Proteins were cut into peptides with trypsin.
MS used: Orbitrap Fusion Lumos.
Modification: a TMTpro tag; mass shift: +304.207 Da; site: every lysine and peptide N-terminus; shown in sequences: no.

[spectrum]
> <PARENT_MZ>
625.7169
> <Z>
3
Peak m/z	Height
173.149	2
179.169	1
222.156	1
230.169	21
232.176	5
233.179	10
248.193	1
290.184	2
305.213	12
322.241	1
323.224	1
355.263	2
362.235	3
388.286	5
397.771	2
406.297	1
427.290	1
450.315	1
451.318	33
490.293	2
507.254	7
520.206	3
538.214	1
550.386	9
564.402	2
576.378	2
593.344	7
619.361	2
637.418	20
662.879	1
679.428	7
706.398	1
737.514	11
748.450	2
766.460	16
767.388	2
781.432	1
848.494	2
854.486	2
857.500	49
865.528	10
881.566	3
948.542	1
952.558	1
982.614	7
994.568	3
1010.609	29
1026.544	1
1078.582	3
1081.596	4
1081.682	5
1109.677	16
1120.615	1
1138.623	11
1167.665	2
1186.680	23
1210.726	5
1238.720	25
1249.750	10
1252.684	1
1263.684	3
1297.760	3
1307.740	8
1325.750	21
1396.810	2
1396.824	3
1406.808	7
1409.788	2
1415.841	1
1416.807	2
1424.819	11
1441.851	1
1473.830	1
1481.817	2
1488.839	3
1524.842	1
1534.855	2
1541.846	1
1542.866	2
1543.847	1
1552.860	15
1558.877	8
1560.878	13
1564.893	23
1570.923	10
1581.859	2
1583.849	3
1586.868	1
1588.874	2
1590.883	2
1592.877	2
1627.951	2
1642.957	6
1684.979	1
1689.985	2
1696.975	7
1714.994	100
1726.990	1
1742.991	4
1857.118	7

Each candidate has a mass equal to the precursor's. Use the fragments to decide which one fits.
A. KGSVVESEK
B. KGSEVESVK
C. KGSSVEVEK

B, which is KGSEVESVK. b and y ions that find a matching peak: 8 for A, 16 for B and 9 for C.

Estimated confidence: secure, 99%
Peak labels: [(451.318, "y1"), (1010.609, "b4"), (1238.720, "b6"), (1325.750, "b7"), (637.418, "y3"), (1109.677, "b5"), (766.460, "y4"), (305.213, "tag ion"), (737.514, "b1"), (1424.819, "b8"), (1138.623, "y8"), (865.528, "y5"), (550.386, "y2"), (1307.740, "b7-H2O"), (1406.808, "b8-H2O"), (982.614, "a4"), (1081.682, "a5"), (1210.726, "a6"), (1081.596, "y7"), (881.566, "b3"), (1396.824, "a8"), (1297.760, "a7"), (994.568, "y6"), (748.450, "y4-H2O"), (397.771, "b2++"), (848.494, "y5-NH3"), (1120.615, "y8-H2O")]